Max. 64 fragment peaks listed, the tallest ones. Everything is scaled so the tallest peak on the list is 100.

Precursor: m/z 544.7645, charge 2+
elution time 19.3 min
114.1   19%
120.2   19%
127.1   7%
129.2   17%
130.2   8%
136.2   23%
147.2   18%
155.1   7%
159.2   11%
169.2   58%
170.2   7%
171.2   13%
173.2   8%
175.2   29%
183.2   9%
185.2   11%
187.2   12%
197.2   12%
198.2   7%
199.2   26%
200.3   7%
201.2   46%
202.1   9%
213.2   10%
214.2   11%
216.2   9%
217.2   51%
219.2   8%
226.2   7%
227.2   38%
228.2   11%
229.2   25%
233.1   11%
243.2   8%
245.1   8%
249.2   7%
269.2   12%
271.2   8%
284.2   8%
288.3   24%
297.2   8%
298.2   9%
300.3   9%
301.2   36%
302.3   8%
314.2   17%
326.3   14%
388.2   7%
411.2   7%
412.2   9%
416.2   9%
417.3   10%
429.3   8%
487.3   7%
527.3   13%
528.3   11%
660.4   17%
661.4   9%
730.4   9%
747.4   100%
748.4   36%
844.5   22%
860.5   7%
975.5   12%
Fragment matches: 114.1 [b1]; 175.2 [y1]; 201.2 [a2]; 229.2 [b2]; 271.2 [y2-NH3]; 288.3 [y2]; 314.2 [a3]; 411.2 [b4-H2O]; 417.3 [y3]; 429.3 [b4]; 660.4 [y5]; 661.4 [y5 isotope]; 730.4 [y6-NH3]; 747.4 [y6]; 748.4 [y6 isotope]; 860.5 [y7]; 975.5 [y8]
Interpretation: (+42.01)-ADISNEELR
Confidence: firm, 99%
PTMs: acetylation on the N-terminus
Elemental formula: C44H73N13O19
Mass error: -0.1 ppm
Explained intensity: 37%
Bonds covered: 7 of 8
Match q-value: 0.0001
Neutral mass: 1087.514 Da

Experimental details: Organism: Apis mellifera. Conditions of this sample: material: hemocytes; extract: cell-surface tryptic shaving peptides. Cleavage enzyme: trypsin. Instrument: Orbitrap Exploris 240, HCD. Low-resolution MS/MS; allow 0.5 m/z on fragment masses.